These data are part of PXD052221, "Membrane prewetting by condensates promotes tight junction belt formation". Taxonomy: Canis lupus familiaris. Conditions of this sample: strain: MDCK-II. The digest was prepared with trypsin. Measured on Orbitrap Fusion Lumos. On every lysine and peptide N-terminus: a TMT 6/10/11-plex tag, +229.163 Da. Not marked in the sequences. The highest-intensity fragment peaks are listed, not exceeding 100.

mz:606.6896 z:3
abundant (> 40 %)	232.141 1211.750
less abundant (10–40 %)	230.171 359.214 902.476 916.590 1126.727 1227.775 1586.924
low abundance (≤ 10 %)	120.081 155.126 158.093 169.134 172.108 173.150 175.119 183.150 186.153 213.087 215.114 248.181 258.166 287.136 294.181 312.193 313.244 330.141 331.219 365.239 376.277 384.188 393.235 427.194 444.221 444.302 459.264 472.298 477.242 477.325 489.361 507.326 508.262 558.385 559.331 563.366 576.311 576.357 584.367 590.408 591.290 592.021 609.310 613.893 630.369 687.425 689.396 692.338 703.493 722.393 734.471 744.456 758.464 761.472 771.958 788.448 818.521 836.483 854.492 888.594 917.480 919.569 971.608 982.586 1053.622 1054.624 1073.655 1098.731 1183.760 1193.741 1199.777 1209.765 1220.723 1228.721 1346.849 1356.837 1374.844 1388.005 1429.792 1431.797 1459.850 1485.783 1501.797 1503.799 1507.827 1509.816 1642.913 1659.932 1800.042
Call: ELSKPITFPDGR
Est. probability: 99%
Modified residues: only the fixed ones; Calculated mass: 1817.0453 Da; Mass error: +0.9 ppm; Bonds covered: 10 of 11; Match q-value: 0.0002; Measured neutral mass: 1817.047 Da; Order taken from the database: P9-D10
Fragment assignments:
* 175.119 = y1 +R
* 232.141 = y2 +G
* 444.221 = y4 +PD
* 591.290 = y5 +F
* 692.338 = y6 +T
* 902.476 = y8 +PI
* 630.369 = y9++ +K
* 1459.850 = y11 +LS
* 359.214 = b1 +E
* 472.298 = b2 +L
* 559.331 = b3 +S
* 916.590 = b4 +K
* 507.326 = b5++ +P
* 1126.727 = b6 +I
* 1227.775 = b7 +T
* 1374.844 = b8 +F
* 1586.924 = b10 +PD
* 158.093 = y1-NH3
* 215.114 = y2-NH3
* 330.141 = y3-NH3
* 427.194 = y4-NH3
* 1209.765 = b7-H2O
* 1356.837 = b8-H2O
* 331.219 = a1
* 444.302 = a2
* 888.594 = a4
* 1098.731 = a6
* 1199.777 = a7
* 1346.849 = a8
* 213.087 = internal PD
* 294.181 = internal PIT-H2O
* 312.193 = internal PIT
* 459.264 = internal PITF
* 558.385 = internal LSK
* 120.081 = imm. F
* 230.171 = cleaved tag